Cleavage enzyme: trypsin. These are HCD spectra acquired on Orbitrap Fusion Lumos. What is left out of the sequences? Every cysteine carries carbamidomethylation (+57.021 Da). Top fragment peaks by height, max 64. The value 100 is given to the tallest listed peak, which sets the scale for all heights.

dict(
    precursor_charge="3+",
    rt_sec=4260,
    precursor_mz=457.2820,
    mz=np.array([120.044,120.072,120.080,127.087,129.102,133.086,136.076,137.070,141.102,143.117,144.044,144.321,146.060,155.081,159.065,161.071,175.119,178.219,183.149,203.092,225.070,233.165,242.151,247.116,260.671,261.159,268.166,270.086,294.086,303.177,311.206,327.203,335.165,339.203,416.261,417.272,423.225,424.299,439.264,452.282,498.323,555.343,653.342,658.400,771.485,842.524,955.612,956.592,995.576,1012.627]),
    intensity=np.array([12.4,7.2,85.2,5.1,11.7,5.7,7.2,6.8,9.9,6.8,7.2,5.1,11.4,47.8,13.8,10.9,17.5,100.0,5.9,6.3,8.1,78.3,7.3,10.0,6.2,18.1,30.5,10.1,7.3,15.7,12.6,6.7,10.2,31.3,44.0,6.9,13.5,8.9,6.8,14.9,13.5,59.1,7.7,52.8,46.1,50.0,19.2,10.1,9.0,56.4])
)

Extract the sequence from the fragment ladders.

The uncharged mass of the precursor at m/z 457.2820 (3+) is 1368.824 Da.

Stepping through the y ions from the C-terminus, beginning from water plus a proton (19.018):
y1 175.119: +156.101 = R
y2 303.177: +128.058 = Q
y3 416.261: +113.084 = L/I
y? 658.400: +242.139 = tentatively E + L/I, or K + N, order unknown
y? 771.485: +113.085 = L/I
y? 842.524: +71.039 = A
y? 955.612: +113.088 = L/I
y? 1012.627: +57.015 = G
The gap from the last y ion to the whole peptide (MH+) is 357.20, which corresponds to residues not identified by this step

Sequence with mass gaps: <gap 357.20>GLAL<gap 242.139>LQR. I and L are not distinguished.

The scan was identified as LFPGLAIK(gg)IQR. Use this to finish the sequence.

LFP accounts for the 357.20 gap (calc. 357.205).
K(gg) accounts for the 242.139 gap (calc. 242.138).
The whole peptide comes to 1368.824 Da, against 1368.824 measured.

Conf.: 99%
Peak identities:
immonium F: 120.080
int. PG-CO: 127.087
int. PG: 155.081
y1: 175.119
a2: 233.165
int. IQ: 242.151
b2: 261.159
int. PGL: 268.166
y2: 303.177
int. PGLA: 339.203
y3: 416.261
y9 2+: 555.343
y4: 658.400
y5: 771.485
y6: 842.524
y7: 955.612
y8: 1012.627